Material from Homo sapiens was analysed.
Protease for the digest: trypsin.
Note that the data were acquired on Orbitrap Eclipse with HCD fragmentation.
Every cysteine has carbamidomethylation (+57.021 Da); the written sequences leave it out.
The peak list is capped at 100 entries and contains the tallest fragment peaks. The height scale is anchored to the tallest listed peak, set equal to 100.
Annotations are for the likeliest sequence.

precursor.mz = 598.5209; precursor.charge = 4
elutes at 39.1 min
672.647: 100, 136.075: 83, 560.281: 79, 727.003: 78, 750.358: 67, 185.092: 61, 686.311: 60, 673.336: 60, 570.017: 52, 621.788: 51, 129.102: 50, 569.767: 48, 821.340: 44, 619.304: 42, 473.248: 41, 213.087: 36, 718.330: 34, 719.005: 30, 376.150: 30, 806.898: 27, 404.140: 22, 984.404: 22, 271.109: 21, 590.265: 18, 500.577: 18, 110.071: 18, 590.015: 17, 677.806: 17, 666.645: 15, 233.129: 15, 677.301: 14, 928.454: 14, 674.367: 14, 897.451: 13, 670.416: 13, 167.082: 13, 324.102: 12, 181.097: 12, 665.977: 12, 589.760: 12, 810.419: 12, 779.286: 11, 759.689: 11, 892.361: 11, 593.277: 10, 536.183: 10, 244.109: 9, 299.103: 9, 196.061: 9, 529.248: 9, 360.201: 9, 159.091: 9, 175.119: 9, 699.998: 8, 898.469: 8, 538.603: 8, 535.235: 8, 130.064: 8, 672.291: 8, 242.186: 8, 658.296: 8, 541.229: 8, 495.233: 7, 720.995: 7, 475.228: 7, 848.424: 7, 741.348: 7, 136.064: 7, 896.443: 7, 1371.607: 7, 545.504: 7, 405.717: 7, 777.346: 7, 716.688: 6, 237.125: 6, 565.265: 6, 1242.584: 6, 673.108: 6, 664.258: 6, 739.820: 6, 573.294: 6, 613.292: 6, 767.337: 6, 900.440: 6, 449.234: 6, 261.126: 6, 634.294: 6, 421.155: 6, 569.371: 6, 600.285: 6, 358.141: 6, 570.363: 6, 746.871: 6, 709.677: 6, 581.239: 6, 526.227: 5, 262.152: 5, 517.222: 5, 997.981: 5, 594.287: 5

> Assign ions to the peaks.
175.119: y1 +R
262.152: y2 +S
473.248: y4 +PN
237.125: y4^2
560.281: y5 +S
810.419: y7 +HL
405.717: y7^2
897.451: y8 +S
449.234: y8^2
529.248: y9^2 +C
593.277: y11^2 +GA
1242.584: y12 +G
621.788: y12^2
1371.607: y13 +E
686.311: y13^2
750.358: y14^2 +K
500.577: y14^3
806.898: y15^2 +I
600.285: y16^3 +W
928.454: y17^2 +G
619.304: y17^3
672.647: y18^3 +C
727.003: y19^3 +Y
545.504: y19^4
569.767: y20^4 +P
213.087: b2 +DP
376.150: b3 +Y
536.183: b4 +C
779.286: b6 +GW
892.361: b7 +I
677.301: y13-H2O^2
677.806: y13-NH3^2
741.348: y14-H2O^2
358.141: b3-H2O
185.092: a2
233.129: int. PY-CO
242.186: int. IK
244.109: int. GW
261.126: int. PY
324.102: int. YC
404.140: int. CGW
421.155: int. PYC
517.222: int. CGWI
664.258: int. PYCGW
777.346: int. PYCGWI
110.071: immonium H
136.075: immonium Y
159.091: immonium W
570.017: y20^4 13C

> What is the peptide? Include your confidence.
DPYCGWIKEGGACSHLSPNSR
How sure: 0.99
Could also be: nothing close